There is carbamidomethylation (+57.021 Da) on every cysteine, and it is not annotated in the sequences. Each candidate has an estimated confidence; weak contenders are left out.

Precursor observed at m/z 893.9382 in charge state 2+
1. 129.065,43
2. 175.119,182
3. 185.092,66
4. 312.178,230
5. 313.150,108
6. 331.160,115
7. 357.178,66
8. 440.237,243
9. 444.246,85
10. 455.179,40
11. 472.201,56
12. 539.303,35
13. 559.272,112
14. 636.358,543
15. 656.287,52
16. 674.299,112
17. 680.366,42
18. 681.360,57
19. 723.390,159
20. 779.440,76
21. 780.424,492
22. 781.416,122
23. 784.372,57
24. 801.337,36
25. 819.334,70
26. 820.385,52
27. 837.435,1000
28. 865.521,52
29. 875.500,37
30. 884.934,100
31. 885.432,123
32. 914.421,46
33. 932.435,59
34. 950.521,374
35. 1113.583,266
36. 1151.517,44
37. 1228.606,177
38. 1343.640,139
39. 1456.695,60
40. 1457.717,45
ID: TTQLDDYLGGSPVQHR
Reliability: very high, 99%
PTMs: none
Molecular formula: C76H119N23O27
Precursor error: -1.5 ppm
Intensity explained: 78%
Bond coverage: 12 of 15
Measured neutral mass: 1785.862 Da
Peak labels: y1 175.12 | y2 312.18 | y3 440.24 | y4 539.30 | y5 636.36 | y6 723.39 | y8 837.44 | y9 950.52 | y10 1113.58 | y11 1228.61 | y12 1343.64 | b3 331.16 | b4 444.25 | b5 559.27 | b6 674.30 | b11 1151.52 | y14-NH3++ 784.37 | b2-H2O 185.09 | b3-H2O 313.15 | b6-H2O 656.29 | b8-H2O 932.44 | prec-H2O++ 884.93 | prec-NH3++ 885.43 | int(QLD) 357.18 | int(QLDD) 472.20

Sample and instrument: Organism: Homo sapiens. The fragments were produced by HCD.